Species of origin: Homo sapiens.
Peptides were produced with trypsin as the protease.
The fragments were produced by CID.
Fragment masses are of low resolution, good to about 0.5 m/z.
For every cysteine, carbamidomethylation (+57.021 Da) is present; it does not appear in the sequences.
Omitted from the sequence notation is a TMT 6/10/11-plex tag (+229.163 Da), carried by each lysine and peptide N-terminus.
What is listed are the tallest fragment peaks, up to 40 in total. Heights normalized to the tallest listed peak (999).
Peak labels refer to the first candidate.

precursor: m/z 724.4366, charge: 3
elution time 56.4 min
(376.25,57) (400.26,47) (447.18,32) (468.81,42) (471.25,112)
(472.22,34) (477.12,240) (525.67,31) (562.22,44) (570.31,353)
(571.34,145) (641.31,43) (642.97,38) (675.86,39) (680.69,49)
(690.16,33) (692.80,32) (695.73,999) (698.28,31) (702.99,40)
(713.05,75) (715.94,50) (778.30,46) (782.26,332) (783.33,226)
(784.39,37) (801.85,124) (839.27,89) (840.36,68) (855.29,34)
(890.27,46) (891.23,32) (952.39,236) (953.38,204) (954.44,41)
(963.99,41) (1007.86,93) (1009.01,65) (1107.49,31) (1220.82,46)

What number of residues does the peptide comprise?
Residues: 17.

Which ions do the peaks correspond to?
855.29 [y5]; 952.39 [y6]; 477.12 [y6++]; 695.73 [y11++]; 801.85 [y13++]; 400.26 [b2]; 471.25 [b3]; 570.31 [b4]; 782.26 [b6]; 839.27 [b7]; 468.81 [b8++]; 698.28 [b13-H2O++]; 472.22 [b3 isotope]; 571.34 [b4 isotope]

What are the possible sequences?
1) GLAVPDGPLGLPPKPER [99%]

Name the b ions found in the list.
b2, b3, b4, b6, b7 and b8.

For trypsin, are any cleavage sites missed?
Zero.